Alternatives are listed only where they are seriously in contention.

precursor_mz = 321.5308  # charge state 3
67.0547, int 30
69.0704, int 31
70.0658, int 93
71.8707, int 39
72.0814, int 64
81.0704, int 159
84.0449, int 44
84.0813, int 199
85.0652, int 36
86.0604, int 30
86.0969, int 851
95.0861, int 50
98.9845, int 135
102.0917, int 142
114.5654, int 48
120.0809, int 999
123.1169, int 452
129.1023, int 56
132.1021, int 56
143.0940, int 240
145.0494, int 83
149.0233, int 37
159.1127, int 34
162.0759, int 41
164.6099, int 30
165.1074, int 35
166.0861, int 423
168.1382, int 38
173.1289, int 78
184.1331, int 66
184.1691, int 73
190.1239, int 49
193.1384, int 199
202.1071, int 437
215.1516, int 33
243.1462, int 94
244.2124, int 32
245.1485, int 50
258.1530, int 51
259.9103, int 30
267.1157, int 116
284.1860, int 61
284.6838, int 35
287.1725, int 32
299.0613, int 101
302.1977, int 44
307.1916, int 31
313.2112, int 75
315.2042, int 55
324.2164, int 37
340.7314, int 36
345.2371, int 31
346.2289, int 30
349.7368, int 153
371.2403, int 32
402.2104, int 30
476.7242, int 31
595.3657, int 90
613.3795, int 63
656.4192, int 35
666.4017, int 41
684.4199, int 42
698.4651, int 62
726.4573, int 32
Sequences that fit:
#1 KRLGASLAF (confidence 0.85)
#2 other (confidence 0.15)
Mods: none | Precursor error: -0.3 ppm | Bond coverage: 3 of 8 | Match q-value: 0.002 | Organism: Homo sapiens | Residues whose order the peaks leave open: K1-S6
Fragment ions: 84.08 = imm. K-NH3, 86.10 = imm. L/I, 120.08 = imm. F, 166.09 = y1, 307.19 = b6^2, 595.37 = b6-H2O, 613.38 = b6, 698.47 = a7, 726.46 = b7

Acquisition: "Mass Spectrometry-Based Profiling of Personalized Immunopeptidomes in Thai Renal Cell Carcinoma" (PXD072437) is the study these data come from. The biological material was derived from Homo sapiens. Sample conditions: material: kidney tumour tissue; clinical group: renal cell carcinoma; extract: HLA class I immunopeptides (W6/32 immunoprecipitation); fraction: 4. Enzyme field: none; sample not digested. Run on Q Exactive HF.